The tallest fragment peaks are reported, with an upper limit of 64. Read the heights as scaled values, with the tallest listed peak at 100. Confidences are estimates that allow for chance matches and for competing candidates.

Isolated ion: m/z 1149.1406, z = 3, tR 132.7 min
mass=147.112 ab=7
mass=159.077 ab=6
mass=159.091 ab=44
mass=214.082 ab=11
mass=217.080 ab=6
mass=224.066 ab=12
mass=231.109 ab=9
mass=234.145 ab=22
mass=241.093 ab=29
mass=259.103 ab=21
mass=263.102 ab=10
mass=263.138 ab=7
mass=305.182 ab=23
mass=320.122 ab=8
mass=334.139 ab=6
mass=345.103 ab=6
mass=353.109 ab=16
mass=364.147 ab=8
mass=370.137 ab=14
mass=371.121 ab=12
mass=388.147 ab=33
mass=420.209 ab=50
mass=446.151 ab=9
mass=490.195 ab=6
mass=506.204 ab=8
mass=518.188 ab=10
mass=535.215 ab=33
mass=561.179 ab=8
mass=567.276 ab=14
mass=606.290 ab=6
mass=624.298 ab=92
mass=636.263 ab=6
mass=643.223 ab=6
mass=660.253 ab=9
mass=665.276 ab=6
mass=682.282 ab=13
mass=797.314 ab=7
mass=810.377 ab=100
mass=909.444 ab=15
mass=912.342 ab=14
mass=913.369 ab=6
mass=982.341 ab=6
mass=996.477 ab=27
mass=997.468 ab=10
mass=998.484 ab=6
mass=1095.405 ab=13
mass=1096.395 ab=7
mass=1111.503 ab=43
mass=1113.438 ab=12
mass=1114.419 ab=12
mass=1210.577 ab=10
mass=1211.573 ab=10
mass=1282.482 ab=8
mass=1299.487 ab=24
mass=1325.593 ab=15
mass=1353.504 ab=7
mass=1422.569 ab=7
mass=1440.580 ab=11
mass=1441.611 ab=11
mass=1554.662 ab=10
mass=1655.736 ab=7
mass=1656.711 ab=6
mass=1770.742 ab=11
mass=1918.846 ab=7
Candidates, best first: {"[Carbamidomethyl]-NSEFFDDSNWASAFDTNDDVDSVWGFDASK": "65%", "something unlisted": "35%"}
Marked peaks:
mass=147.112 ab=7 label=y1
mass=159.077 ab=6 label=internal AS
mass=159.091 ab=44 label=imm. W
mass=214.082 ab=11 label=unknown
mass=217.080 ab=6 label=internal SE
mass=224.066 ab=12 label=unknown
mass=231.109 ab=9 label=a2
mass=234.145 ab=22 label=y2
mass=241.093 ab=29 label=b2-18
mass=259.103 ab=21 label=b2
mass=263.102 ab=10 label=internal FD
mass=263.138 ab=7 label=unknown
mass=305.182 ab=23 label=y3
mass=320.122 ab=8 label=internal GFD
mass=334.139 ab=6 label=internal AFD
mass=345.103 ab=6 label=internal NDD
mass=353.109 ab=16 label=unknown
mass=364.147 ab=8 label=internal SEF
mass=370.137 ab=14 label=b3-18
mass=371.121 ab=12 label=b3-17
mass=388.147 ab=33 label=b3
mass=420.209 ab=50 label=y4
mass=446.151 ab=9 label=internal DTND
mass=490.195 ab=6 label=unknown
mass=506.204 ab=8 label=internal WGFD
mass=518.188 ab=10 label=b4-17
mass=535.215 ab=33 label=b4
mass=561.179 ab=8 label=unknown
mass=567.276 ab=14 label=y5
mass=606.290 ab=6 label=y6-18
mass=624.298 ab=92 label=y6
mass=636.263 ab=6 label=unknown
mass=643.223 ab=6 label=unknown
mass=660.253 ab=9 label=unknown
mass=665.276 ab=6 label=unknown
mass=682.282 ab=13 label=b5
mass=797.314 ab=7 label=b6
mass=810.377 ab=100 label=y7
mass=909.444 ab=15 label=y8
mass=912.342 ab=14 label=b7
mass=913.369 ab=6 label=unknown
mass=982.341 ab=6 label=b8-17
mass=996.477 ab=27 label=y9
mass=997.468 ab=10 label=unknown
mass=998.484 ab=6 label=unknown
mass=1095.405 ab=13 label=b9-18
mass=1096.395 ab=7 label=b9-17
mass=1111.503 ab=43 label=y10
mass=1113.438 ab=12 label=unknown
mass=1114.419 ab=12 label=unknown
mass=1210.577 ab=10 label=y11
mass=1211.573 ab=10 label=y11 M+1
mass=1282.482 ab=8 label=unknown
mass=1299.487 ab=24 label=b10
mass=1325.593 ab=15 label=y12
mass=1353.504 ab=7 label=b11-17
mass=1422.569 ab=7 label=unknown
mass=1440.580 ab=11 label=unknown
mass=1441.611 ab=11 label=unknown
mass=1554.662 ab=10 label=y14
mass=1655.736 ab=7 label=unknown
mass=1656.711 ab=6 label=unknown
mass=1770.742 ab=11 label=y16
mass=1918.846 ab=7 label=unknown

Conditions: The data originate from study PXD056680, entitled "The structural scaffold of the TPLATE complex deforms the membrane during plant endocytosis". Organism of origin: Arabidopsis thaliana. Proteins were subjected to digestion with trypsin.